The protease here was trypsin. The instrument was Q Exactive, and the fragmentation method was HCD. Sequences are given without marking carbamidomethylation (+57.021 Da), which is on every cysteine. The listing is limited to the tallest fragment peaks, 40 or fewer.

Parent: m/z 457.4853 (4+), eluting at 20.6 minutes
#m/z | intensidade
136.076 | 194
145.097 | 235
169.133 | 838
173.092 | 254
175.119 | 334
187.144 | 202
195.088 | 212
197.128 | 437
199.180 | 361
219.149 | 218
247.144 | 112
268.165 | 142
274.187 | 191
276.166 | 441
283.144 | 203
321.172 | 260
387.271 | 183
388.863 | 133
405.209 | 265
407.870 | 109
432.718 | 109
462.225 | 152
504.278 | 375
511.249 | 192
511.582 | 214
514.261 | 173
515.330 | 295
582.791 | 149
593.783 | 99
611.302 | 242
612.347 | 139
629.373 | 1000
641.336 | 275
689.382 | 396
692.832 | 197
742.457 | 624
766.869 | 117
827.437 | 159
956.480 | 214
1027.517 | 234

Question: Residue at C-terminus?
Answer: Arginine (R)

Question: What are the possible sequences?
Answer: VPVFYGHAESVHVETR, probability 99%

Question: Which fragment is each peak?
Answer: 136.076 (Imm-Y); 169.133 (a(2)+); 175.119 (y(1)+); 195.088 (GH internal); 197.128 (b(2)+); 219.149 (VF-CO internal); 247.144 (VF internal); 276.166 (y(2)+); 321.172 (y(5)++); 388.863 (y(10)+++); 405.209 (y(3)+); 407.870 (y(11)+++); 432.718 (y(15)++++); 462.225 (y(12)+++); 504.278 (y(4)+); 511.249 (y(13)+++); 511.582 (y(13)+++ isotope); 514.261 (y(9)++); 582.791 (y(10)++); 611.302 (y(11)++); 641.336 (y(5)+); 692.832 (y(12)++); 827.437 (y(7)+); 956.480 (y(8)+); 1027.517 (y(9)+)